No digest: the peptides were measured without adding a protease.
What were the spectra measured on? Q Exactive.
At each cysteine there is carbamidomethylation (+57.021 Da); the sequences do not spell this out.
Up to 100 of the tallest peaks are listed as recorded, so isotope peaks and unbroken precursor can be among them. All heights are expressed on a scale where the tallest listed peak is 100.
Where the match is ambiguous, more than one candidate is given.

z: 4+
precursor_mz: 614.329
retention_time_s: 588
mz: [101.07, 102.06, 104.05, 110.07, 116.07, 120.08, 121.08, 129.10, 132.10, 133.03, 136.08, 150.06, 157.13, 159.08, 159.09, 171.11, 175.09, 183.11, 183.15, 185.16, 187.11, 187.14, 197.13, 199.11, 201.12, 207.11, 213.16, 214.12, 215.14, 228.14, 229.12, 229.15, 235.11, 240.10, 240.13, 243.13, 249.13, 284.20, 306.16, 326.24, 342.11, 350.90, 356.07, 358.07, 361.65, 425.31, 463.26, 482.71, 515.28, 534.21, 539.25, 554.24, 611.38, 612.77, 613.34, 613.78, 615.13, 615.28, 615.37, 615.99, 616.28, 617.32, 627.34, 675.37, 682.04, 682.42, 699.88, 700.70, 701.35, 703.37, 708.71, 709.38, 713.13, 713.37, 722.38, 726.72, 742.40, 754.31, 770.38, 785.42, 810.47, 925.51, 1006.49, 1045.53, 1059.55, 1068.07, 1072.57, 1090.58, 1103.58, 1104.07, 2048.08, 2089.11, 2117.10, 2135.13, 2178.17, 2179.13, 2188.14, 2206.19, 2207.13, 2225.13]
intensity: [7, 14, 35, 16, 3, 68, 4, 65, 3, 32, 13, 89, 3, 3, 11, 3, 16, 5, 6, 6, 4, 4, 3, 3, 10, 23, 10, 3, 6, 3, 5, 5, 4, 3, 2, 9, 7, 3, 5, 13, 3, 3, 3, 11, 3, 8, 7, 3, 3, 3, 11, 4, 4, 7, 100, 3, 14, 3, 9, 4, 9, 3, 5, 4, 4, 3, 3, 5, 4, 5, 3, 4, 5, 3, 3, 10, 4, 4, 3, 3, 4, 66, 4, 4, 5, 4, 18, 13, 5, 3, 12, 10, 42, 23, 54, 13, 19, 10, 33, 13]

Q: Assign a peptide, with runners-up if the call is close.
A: LVREIAQDFKTDLRFQSSAVM (99%)

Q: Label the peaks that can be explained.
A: 150.06 (y1), 120.08 (immonium F), 925.51 (b8), 2178.17 (a19), 2117.10 (b18-H2O), 104.05 (immonium M), 2135.13 (b18), 2188.14 (b19-H2O), 1072.57 (b9), 102.06 (immonium E), 2225.13 (y19-NH3), 2048.08 (b17), 213.16 (b2), 2206.19 (b19), 201.12 (int. DL-CO), 243.13 (int. EI), 463.26 (b8^2+), 249.13 (y2), 101.07 (immonium Q), 185.16 (a2), 215.14 (int. EI-CO), 1103.58 (b19^2+), 1059.55 (b18-NH3^2+), 229.12 (int. DL), 810.47 (b7), 611.38 (b5), 1068.07 (b18^2+), 121.08 (immonium F iso1), 682.42 (b6), 171.11 (int. AV), 699.88 (b12-H2O^2+)

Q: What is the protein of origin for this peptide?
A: Histone H3.1 (H3c1, P68433), residues 71 to 91; the same sequence is also encoded elsewhere (other genes: 5).

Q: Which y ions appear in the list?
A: y1 and y2.

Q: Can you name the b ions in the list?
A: b2, b5, b6, b7, b8, b9, b17, b18 and b19.